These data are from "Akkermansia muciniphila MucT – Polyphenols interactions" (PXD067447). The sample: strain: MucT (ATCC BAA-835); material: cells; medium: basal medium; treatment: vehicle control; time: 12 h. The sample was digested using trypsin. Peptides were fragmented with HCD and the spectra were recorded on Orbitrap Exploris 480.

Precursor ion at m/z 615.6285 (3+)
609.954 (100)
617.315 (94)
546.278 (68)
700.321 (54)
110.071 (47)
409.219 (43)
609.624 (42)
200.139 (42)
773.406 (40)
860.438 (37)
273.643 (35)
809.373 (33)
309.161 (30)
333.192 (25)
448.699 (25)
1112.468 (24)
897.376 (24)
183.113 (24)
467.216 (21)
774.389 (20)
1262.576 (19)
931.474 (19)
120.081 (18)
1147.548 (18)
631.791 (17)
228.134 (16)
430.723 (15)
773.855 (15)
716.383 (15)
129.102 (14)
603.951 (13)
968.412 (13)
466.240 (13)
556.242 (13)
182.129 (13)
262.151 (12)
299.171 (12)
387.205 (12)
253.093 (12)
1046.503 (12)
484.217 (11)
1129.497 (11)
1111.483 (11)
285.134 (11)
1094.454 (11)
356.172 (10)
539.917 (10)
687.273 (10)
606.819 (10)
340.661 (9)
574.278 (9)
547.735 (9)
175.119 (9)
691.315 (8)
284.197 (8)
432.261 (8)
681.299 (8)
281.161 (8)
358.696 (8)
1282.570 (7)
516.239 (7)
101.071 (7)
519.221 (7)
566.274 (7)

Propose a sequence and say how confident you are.
  QVAFHDTDASGVAHFSR (99%)

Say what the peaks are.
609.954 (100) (parent-NH3+++)
617.315 (94) (y5)
546.278 (68) (y4)
700.321 (54) (y13++)
110.071 (47) (imm. H)
409.219 (43) (y3)
609.624 (42) (parent-H2O+++)
200.139 (42) (a2)
773.406 (40) (y7)
860.438 (37) (y8)
273.643 (35) (y4++)
809.373 (33) (y15++)
309.161 (30) (y5++)
333.192 (25) (unassigned)
448.699 (25) (b8-H2O++)
1112.468 (24) (b11-NH3)
897.376 (24) (b8-NH3)
183.113 (24) (unassigned)
467.216 (21) (unassigned)
774.389 (20) (unassigned)
1262.576 (19) (y12)
931.474 (19) (y9)
120.081 (18) (imm. F)
1147.548 (18) (y11)
631.791 (17) (y12++)
228.134 (16) (b2)
430.723 (15) (y8++)
773.855 (15) (y14++)
716.383 (15) (y6)
129.102 (14) (unassigned)
603.951 (13) (unassigned)
968.412 (13) (b9-NH3)
466.240 (13) (y9++)
556.242 (13) (b11-H2O++)
182.129 (13) (unassigned)
262.151 (12) (y2)
299.171 (12) (b3)
387.205 (12) (y7++)
253.093 (12) (internal HD)
1046.503 (12) (y10)
484.217 (11) (b9-H2O++)
1129.497 (11) (b11)
1111.483 (11) (b11-H2O)
285.134 (11) (internal FH)
1094.454 (11) (unassigned)
356.172 (10) (internal AFH)
539.917 (10) (y15+++)
687.273 (10) (unassigned)
606.819 (10) (unassigned)
340.661 (9) (b6-H2O++)
574.278 (9) (y11++)
547.735 (9) (unassigned)
175.119 (9) (y1)
691.315 (8) (y13-H2O++)
284.197 (8) (unassigned)
432.261 (8) (unassigned)
681.299 (8) (b6-NH3)
281.161 (8) (b3-H2O)
358.696 (8) (y6++)
1282.570 (7) (b13-NH3)
516.239 (7) (y14+++)
101.071 (7) (a1)
519.221 (7) (unassigned)
566.274 (7) (b5-NH3)